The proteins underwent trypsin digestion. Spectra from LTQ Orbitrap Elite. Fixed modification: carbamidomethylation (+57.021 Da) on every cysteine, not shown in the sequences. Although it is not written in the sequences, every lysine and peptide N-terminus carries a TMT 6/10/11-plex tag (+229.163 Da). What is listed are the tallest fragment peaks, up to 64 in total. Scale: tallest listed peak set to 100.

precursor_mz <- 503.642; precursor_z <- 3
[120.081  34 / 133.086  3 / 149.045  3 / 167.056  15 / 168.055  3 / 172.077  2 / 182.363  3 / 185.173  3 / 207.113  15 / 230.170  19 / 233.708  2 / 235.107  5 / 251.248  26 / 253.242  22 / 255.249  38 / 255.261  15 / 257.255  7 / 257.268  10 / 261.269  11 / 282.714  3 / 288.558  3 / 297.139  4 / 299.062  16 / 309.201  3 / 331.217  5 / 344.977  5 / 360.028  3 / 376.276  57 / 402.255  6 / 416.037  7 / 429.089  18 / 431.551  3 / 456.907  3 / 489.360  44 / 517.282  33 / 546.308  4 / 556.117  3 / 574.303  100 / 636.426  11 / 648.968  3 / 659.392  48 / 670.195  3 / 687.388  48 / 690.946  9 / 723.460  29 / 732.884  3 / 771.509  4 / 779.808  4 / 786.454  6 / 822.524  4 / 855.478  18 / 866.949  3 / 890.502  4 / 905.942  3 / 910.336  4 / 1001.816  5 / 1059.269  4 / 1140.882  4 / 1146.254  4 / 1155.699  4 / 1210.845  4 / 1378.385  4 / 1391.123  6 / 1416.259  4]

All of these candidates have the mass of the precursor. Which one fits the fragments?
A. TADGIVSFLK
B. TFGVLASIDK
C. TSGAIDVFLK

Option A. Match counts for b and y ions: 11 for A, 2 for B and 6 for C.

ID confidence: 99%
Peak labels: 574.303 -> b4, 376.276 -> y1, 659.392 -> a5, 687.388 -> b5, 489.360 -> y2, 120.081 -> imm. F, 517.282 -> b3, 723.460 -> y4, 230.170 -> tag ion, 855.478 -> b7-H2O, 207.113 -> int SF-CO, 636.426 -> y3, 402.255 -> b2, 786.454 -> b6, 331.217 -> b1, 235.107 -> int SF, 546.308 -> a4, 822.524 -> y5